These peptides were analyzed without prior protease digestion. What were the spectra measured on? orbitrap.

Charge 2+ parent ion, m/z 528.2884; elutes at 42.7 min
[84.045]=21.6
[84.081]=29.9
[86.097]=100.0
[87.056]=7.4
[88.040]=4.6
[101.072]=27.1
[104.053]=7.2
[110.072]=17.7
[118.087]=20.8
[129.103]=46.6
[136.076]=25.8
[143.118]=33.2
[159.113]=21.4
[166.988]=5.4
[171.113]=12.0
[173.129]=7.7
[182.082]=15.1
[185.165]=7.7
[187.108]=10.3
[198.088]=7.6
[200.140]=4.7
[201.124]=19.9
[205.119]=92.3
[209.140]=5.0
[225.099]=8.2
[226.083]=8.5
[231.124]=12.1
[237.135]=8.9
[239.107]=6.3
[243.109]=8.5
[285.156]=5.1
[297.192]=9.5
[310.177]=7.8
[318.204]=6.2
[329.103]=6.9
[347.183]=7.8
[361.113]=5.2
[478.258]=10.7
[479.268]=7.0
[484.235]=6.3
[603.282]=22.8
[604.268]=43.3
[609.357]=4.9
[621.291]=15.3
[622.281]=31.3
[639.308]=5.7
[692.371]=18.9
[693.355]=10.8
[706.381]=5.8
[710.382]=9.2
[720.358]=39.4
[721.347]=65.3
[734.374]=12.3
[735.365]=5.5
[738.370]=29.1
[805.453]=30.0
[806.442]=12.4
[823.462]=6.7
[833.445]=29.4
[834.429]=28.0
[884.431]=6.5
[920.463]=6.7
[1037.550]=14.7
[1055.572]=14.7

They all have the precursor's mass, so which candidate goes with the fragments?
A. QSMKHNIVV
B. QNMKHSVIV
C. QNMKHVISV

The answer is C. Matched ions (b and y): 1 for A, 3 for B and 6 for C.

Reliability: 99%
Labelled peaks:
84.045 Imm-Q-17
84.081 Imm-K-17
86.097 Imm-L/I
87.056 Imm-N
101.072 a1
104.053 Imm-M
110.072 Imm-H
118.087 y1
173.129 int. IS-28
187.108 y2-18
201.124 int. IS
205.119 y2
209.140 int. HV-28
225.099 b2-18
226.083 b2-17
237.135 int. HV
243.109 b2
318.204 y3
484.235 b4-18
621.291 b5-18
622.281 b5-17
639.308 b5
710.382 a6
720.358 b6-18
721.347 b6-17
738.370 b6
833.445 b7-18
834.429 b7-17
1055.572 precursor